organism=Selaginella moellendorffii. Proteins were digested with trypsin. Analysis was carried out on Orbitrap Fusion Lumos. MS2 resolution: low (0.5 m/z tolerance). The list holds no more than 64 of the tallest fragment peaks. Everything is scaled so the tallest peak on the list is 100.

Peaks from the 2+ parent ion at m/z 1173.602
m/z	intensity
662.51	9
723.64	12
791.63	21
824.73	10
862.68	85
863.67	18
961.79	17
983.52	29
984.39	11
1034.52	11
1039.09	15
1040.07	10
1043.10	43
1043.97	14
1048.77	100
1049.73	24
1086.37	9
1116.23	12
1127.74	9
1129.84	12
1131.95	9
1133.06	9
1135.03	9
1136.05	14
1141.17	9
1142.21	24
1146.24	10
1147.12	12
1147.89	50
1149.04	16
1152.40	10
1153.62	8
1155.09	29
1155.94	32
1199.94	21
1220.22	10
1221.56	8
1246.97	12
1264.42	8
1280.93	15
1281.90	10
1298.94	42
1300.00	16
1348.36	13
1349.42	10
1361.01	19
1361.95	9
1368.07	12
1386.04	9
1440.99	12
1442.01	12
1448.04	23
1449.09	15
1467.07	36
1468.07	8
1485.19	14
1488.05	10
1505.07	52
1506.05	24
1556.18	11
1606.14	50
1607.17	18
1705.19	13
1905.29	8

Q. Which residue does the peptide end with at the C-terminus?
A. R (arginine).

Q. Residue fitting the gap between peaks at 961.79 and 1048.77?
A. A residue mass of 87.03, that of serine (S), matches the observed gap of 86.98.

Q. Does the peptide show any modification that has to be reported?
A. No, nothing to report.

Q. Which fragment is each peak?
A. y(5) 662.51, y(6) 791.63, y(7) 862.68, y(8) 961.79, y(9) 1048.77, y(10) 1147.89, y(11) 1246.97, y(12) 1361.01, y(13) 1448.04, y(14) 1505.07, y(15) 1606.14, y(16) 1705.19, y(18) 1905.29, b(13) 1199.94, b(14) 1298.94, b(15) 1386.04, b(16) 1485.19, b(17) 1556.18, y(10)-H2O 1129.84, b(8)-H2O 723.64, b(9)-H2O 824.73, b(14)-H2O 1280.93, b(15)-H2O 1368.07, b(16)-H2O 1467.07, y(7) iso1 863.67, y(9) iso1 1049.73, y(10) iso1 1149.04, b(14)-H2O iso1 1281.90, b(14) iso1 1300.00, y(12) iso1 1361.95, y(13) iso1 1449.09, y(14) iso1 1506.05, y(15) iso1 1607.17

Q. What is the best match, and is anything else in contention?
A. AGITVAEVTGSNVVSVAEDQLMR [0.99]

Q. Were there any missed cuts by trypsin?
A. Missed cleavages: none.

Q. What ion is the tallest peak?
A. For m/z 1048.77, the assignment is y(9): the last 9 residues (SVAEDQLMR), charge 1+.

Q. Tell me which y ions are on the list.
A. y5, y6, y7, y8, y9, y10, y11, y12, y13, y14, y15, y16 and y18.